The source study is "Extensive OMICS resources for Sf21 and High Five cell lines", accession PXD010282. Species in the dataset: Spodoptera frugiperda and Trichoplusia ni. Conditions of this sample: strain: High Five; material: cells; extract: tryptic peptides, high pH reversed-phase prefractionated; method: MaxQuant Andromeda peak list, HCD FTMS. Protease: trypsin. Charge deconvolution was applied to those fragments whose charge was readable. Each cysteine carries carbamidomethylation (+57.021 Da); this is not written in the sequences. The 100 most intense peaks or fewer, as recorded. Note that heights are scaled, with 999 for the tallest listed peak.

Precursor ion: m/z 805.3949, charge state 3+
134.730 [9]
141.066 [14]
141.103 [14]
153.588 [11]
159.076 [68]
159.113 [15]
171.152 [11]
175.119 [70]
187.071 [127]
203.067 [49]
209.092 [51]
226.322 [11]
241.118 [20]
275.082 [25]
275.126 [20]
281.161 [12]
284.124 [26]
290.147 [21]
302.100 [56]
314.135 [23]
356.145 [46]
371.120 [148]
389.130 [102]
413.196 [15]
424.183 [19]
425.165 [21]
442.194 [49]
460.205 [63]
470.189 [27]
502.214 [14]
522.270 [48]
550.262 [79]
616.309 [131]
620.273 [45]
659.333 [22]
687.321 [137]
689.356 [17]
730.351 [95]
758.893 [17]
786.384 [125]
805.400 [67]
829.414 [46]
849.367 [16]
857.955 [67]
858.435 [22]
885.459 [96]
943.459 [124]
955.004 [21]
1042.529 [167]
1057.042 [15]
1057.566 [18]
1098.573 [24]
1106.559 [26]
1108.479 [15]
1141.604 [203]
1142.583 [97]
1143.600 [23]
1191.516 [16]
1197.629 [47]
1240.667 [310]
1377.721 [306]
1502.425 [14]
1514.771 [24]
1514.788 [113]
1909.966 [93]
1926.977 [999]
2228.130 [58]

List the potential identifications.
GEDSVPDTVHHVVVNVNPQTDR 99%

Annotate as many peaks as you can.
159.076 -> a2, 175.119 -> y1, 187.071 -> b2, 203.067 -> int DS, 275.126 -> int HH, 290.147 -> y2, 302.100 -> b3, 314.135 -> int PDT, 371.120 -> b4-H2O, 389.130 -> b4, 442.194 -> int PQTD, 470.189 -> b5-H2O, 550.262 -> int PDTVH, 616.309 -> y5, 687.321 -> int PDTVHH, 689.356 -> y12^2, 730.351 -> y6, 786.384 -> y21^3, 805.400 -> parent^3, 829.414 -> y7, 857.955 -> y15^2, 943.459 -> y8, 1042.529 -> y9, 1057.042 -> y19^2, 1141.604 -> y10, 1240.667 -> y11, 1377.721 -> y12, 1514.788 -> y13, 1909.966 -> y17-NH3, 1926.977 -> y17, 2228.130 -> y20